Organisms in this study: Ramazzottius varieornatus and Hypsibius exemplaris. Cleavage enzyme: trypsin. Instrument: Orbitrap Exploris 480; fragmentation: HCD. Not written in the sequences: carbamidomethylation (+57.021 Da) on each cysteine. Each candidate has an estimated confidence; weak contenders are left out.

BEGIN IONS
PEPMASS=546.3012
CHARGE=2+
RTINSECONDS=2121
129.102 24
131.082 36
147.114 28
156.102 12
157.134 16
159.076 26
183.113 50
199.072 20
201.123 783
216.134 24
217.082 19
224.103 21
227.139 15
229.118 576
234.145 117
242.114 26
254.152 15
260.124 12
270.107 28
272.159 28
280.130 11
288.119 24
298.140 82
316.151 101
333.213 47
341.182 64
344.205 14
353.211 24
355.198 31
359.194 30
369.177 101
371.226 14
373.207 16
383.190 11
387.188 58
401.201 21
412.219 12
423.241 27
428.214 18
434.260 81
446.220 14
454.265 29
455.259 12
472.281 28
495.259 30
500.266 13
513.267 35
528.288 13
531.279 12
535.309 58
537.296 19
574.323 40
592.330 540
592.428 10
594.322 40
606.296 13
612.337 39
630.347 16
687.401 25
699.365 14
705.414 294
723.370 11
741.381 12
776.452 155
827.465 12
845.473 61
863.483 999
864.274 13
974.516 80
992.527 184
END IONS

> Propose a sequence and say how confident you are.
#1 VESAIGTTVSK (0.99)

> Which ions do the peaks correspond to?
147.11,y1 +K
234.15,y2 +S
333.21,y3 +V
434.26,y4 +T
535.31,y5 +T
592.33,y6 +G
705.41,y7 +I
353.21,y7++
776.45,y8 +A
863.48,y9 +S
992.53,y10 +E
229.12,b2 +VE
316.15,b3 +S
387.19,b4 +A
129.10,y1-H2O
216.13,y2-H2O
574.32,y6-H2O
687.40,y7-H2O
344.21,y7-H2O++
845.47,y9-H2O
423.24,y9-H2O++
974.52,y10-H2O
298.14,b3-H2O
369.18,b4-H2O
741.38,b8-H2O
201.12,a2
359.19,a4
537.30,precursor-H2O++
131.08,int(SA-CO)
159.08,int(SA)
199.07,int(ES-H2O)
217.08,int(ES)
242.11,int(GTT-H2O)
254.15,int(SAI-H2O)
260.12,int(GTT)
270.11,int(ESA-H2O)
272.16,int(SAI)
288.12,int(ESA)
373.21,int(IGTT)
401.20,int(ESAI)